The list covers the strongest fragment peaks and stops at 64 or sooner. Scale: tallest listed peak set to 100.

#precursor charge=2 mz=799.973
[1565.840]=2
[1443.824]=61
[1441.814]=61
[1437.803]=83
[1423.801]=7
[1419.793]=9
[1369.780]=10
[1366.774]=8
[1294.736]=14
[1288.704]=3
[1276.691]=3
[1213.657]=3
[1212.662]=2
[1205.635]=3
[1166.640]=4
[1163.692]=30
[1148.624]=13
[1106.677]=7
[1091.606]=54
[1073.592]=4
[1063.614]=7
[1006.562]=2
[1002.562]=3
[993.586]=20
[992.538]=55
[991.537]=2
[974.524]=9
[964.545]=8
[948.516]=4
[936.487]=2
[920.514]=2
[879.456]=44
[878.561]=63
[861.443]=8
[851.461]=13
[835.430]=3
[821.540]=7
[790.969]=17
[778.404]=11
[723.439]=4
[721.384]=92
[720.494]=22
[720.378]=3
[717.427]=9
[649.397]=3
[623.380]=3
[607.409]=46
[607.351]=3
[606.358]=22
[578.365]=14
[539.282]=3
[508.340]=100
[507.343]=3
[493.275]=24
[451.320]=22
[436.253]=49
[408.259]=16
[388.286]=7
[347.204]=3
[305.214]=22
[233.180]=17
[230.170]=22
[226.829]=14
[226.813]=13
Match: (+304.21)-MGLDGTLVGK(+304.21) (confidence 99%)
Chemical formula: C58[13C]14H125N13[15N]4O20S | Backbone bonds with an ion: 9 of 9 | Source protein: Tol-Pal system protein TolB (tolB, Q6MRB2) | Protein positions: 295-304 | Neutral mass: 1597.931 Da | Order not fixed by the main ion series: none
Identified fragments: 451.320 is y1, 508.340 is y2, 607.409 is y3, 720.494 is y4, 821.540 is y5, 878.561 is y6, 993.586 is y7, 1106.677 is y8, 1163.692 is y9, 436.253 is b1, 493.275 is b2, 606.358 is b3, 721.384 is b4, 778.404 is b5, 879.456 is b6, 992.538 is b7, 1091.606 is b8, 1148.624 is b9, 861.443 is b6-18, 974.524 is b7-18, 1073.592 is b8-18, 408.259 is a1, 578.365 is a3, 851.461 is a6, 964.545 is a7, 1063.614 is a8, 790.969 is precursor-18^2+, 305.214 is intact tag

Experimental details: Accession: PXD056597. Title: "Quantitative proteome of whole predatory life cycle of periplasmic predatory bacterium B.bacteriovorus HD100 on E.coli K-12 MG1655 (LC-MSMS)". Sample source (organism): Bdellovibrio bacteriovorus HD100. Sample details: strain: HD100 and K-12 MG1655; material: cell pellet; genotype: wild type; medium: Ca/HEPES buffer. Protease used: trypsin. Acquisition was done on Orbitrap Fusion Lumos.